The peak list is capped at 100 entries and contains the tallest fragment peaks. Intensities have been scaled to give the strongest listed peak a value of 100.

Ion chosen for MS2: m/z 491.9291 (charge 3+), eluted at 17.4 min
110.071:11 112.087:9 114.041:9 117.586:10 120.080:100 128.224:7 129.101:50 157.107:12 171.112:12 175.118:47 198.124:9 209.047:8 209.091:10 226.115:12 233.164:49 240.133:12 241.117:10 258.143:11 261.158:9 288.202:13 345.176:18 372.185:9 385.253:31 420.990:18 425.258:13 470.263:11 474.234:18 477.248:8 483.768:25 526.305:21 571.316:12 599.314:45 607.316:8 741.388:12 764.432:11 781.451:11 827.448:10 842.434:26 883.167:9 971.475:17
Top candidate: FINKETSQTHLR (99%)
Error: -5.5 ppm
Matched intensity: 52%
Backbone bonds with an ion: 8 of 11
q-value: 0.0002
Source protein: Putative Peptidase M16 (NITMOv2_4602, A0A0K2GJE6)
Position in protein: 290-301
Taxon: Nitrospira moscoviensis
Stretches of unproven order: F1-I2, N3-K4, S7-Q8
Identified fragments: 175.12 -> y1; 288.20 -> y2; 425.26 -> y3; 526.31 -> y4; 741.39 -> y6; 842.43 -> y7; 971.48 -> y8; 607.32 -> y10 2+; 261.16 -> b2; 157.11 -> y1-H2O; 477.25 -> y8-H2O 2+; 233.16 -> a2; 240.13 -> int KE-H2O; 258.14 -> int KE; 372.19 -> int NKE; 110.07 -> imm H; 112.09 -> imm R-NH3; 120.08 -> imm F

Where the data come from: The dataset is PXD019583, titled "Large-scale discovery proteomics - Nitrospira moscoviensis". Origin (species): Nitrospira moscoviensis. Sample conditions: run type: fraction series; strain: M-1; genome: NZ_CP011801.1; material: cells; medium: NOB mineral salts medium with nitrite; setting: membrane bioreactor, steady state; extract: soluble protein fraction, high pH reversed-phase fractionated; fraction: high pH fraction 5. The proteins had been digested by trypsin. Instrument | Q Exactive.